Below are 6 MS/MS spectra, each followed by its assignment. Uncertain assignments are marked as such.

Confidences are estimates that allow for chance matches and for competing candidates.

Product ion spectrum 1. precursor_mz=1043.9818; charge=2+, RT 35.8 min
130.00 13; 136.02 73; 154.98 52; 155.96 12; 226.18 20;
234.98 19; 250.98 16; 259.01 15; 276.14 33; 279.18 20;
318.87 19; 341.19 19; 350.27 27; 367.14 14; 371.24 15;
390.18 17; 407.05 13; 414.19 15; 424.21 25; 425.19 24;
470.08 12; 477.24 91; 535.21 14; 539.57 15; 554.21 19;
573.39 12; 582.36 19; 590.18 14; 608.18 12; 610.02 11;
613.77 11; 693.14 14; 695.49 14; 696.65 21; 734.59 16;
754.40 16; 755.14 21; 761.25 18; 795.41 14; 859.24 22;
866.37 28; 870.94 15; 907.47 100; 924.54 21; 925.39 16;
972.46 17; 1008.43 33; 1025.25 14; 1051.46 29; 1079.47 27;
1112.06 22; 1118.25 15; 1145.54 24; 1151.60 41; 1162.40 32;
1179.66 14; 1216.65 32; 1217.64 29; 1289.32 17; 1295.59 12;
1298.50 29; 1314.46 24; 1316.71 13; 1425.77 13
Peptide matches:
1. YADYNKDAHTPGYLSNEK isolated at M+1 (confidence 0.99)
Chemical formula: C92H132N24O32; Backbone bonds with an ion: 9 of 17
Interpreted peaks: 234.98 (b2), 276.14 (y2), 350.27 (b3), 390.18 (y3), 477.24 (y4), 573.39 (y10++), 590.18 (y5 or b10++), 907.47 (y8), 1008.43 (y9), 1145.54 (y10), 1162.40 (b10-NH3), 1216.65 (y11), 1217.64 (y11 isotope)

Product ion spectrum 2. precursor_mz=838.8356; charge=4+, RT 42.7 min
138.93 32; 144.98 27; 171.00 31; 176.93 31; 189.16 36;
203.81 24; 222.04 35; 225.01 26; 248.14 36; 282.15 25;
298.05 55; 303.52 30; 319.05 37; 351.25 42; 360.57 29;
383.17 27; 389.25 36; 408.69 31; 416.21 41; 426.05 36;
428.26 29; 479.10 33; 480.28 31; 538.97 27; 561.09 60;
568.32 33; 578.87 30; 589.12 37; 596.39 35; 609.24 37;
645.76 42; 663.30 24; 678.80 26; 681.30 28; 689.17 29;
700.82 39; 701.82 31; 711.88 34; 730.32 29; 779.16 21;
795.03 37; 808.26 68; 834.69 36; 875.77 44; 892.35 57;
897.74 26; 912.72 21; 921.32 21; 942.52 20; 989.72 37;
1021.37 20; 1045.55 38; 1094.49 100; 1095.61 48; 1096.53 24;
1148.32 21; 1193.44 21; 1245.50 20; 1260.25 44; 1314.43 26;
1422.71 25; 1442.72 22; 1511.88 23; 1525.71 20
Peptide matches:
1. C(+57.02)HAGYIGDNC(+57.02)NC(+57.02)STETASC(+57.02)VSDDGKIC(+57.02)SGR isolated at M+1 (confidence 0.98)
Chemical formula: C128H203N43O53S5; Backbone bonds with an ion: 13 of 29
Interpreted peaks: 298.05 (b2), 319.05 (y3), 360.57 (y6++), 389.25 (y7++), 426.05 (b4), 479.10 (y4), 589.12 (b5), 711.88 (b12++), 892.35 (y8), 912.72 (y17-H2O++ or b16-NH3++), 1045.55 (y19++), 1094.49 (y10), 1095.61 (y10 isotope), 1148.32 (b10), 1193.44 (y11)

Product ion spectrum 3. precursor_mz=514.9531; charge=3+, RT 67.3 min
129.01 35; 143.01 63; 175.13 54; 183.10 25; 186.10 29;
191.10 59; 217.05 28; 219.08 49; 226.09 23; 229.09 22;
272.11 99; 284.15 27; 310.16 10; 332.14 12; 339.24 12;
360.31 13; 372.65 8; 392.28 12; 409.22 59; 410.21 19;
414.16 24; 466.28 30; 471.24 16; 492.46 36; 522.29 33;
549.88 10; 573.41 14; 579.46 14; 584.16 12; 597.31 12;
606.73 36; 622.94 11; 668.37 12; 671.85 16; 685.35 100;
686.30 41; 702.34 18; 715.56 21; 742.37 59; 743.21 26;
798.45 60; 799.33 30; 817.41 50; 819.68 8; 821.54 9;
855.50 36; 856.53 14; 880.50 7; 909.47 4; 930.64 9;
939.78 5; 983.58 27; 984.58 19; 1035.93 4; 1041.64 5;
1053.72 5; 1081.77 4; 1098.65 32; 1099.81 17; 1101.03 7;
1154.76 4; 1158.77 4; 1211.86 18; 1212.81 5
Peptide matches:
1. ISMLDK(+57.02)IYIHPR (confidence 0.70)
2. anything else (confidence 0.30)
Interpreted peaks: 175.13 (y1), 183.10 (b2-H2O), 272.11 (y2), 332.14 (b3), 392.28 (y3-NH3), 409.22 (y3), 410.21 (y3 isotope), 492.46 (y7++), 522.29 (y4), 549.88 (y8++), 597.31 (y9-H2O++), 606.73 (y9++), 668.37 (y5-NH3), 671.85 (y10++), 685.35 (y5), 686.30 (y5 isotope), 715.56 (y11++), 798.45 (y6), 799.33 (y6 isotope), 983.58 (y7), 984.58 (y7 isotope), 1098.65 (y8), 1099.81 (y8 isotope)

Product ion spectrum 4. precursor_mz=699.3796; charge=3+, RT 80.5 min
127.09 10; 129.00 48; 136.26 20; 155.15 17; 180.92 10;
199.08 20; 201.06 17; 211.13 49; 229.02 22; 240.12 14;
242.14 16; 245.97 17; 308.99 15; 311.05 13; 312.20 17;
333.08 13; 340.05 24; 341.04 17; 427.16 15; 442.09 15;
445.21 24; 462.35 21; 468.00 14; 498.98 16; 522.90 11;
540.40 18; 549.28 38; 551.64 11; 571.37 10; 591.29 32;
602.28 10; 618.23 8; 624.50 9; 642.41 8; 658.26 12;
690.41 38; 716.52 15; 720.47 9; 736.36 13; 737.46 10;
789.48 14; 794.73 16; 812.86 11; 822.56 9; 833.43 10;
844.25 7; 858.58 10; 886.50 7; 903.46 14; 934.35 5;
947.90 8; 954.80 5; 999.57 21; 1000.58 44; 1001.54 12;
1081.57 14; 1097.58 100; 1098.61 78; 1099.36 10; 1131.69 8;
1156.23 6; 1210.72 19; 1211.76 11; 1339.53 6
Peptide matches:
1. (+42.01)-VSESLSLKLPPNVVEESAR (confidence 0.90)
Chemical formula: C91H154N24O32; Backbone bonds with an ion: 12 of 18
Interpreted peaks: 201.06 (a2), 211.13 (b2-H2O), 229.02 (b2), 245.97 (y2), 333.08 (y3), 427.16 (b4-H2O), 445.21 (b4), 462.35 (y4), 549.28 (y10++ or b10++), 551.64 (y15+++), 591.29 (y5), 690.41 (y6), 789.48 (y7), 886.50 (b8), 903.46 (y8), 934.35 (y17++), 999.57 (b9), 1000.58 (y9), 1001.54 (y9 isotope), 1097.58 (y10), 1098.61 (y10 isotope), 1210.72 (y11), 1211.76 (y11 isotope)

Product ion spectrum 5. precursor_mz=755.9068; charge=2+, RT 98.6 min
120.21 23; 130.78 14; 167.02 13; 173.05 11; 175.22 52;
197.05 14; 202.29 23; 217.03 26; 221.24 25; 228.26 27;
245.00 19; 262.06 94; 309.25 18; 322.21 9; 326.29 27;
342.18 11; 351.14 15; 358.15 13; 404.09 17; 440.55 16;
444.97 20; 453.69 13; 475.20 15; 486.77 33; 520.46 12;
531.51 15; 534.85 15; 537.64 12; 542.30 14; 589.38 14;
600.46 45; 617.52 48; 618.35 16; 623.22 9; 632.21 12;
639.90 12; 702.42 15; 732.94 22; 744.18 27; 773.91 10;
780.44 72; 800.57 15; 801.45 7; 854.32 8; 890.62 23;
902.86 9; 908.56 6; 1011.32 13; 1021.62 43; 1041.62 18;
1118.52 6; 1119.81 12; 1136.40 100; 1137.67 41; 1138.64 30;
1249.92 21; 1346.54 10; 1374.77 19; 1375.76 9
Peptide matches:
1. FNIDLQYPVVFR (confidence 0.99)
Chemical formula: C73H107N17O18; Backbone bonds with an ion: 9 of 11
Interpreted peaks: 175.22 (y1), 245.00 (b2-NH3), 262.06 (b2), 322.21 (y2), 358.15 (b3-NH3), 520.46 (y4), 600.46 (y5-NH3), 617.52 (y5), 618.35 (y5 isotope), 780.44 (y6), 908.56 (y7), 1021.62 (y8), 1118.52 (y9-H2O), 1136.40 (y9), 1249.92 (y10)

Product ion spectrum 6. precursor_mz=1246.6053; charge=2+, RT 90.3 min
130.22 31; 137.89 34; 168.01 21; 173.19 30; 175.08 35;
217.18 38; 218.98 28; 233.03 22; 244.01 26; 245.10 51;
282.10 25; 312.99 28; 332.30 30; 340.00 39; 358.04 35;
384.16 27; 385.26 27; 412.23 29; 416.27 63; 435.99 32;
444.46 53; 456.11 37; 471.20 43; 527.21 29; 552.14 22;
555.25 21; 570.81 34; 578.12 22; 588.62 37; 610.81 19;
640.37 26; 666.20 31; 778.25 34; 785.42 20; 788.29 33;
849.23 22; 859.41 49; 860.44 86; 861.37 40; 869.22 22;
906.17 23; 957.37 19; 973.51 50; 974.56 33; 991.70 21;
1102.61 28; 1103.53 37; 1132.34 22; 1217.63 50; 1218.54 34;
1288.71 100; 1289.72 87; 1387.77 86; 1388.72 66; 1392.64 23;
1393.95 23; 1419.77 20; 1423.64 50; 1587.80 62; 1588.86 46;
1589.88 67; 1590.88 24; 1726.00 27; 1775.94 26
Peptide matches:
1. VSNGAGTMSVSLVADEN(+0.98)PFAQGALR (confidence 0.35)
2. VSNGAGTMSVSLVADENPFAQ(+0.98)GALR (confidence 0.25)
3. VSN(+0.98)GAGTMSVSLVADENPFAQGALR (confidence 0.25)
4. anything else (confidence 0.15)
The doubt is over which residue is modified.
Interpreted peaks under the best match: 175.08 (y1), 358.04 (b4), 412.23 (b5-NH3), 416.27 (y4), 527.21 (y5-NH3), 788.29 (b9-NH3), 859.41 (y8), 957.37 (y9-NH3), 973.51 (b11-H2O), 991.70 (b11), 1103.53 (y10), 1388.72 (y13)

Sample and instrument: The sample derives from Danio rerio. The protein sample was treated with trypsin for digestion. Fragment spectra were generated by HCD and measured on LTQ Orbitrap. The fragment scans are low resolution (about ±0.5 m/z).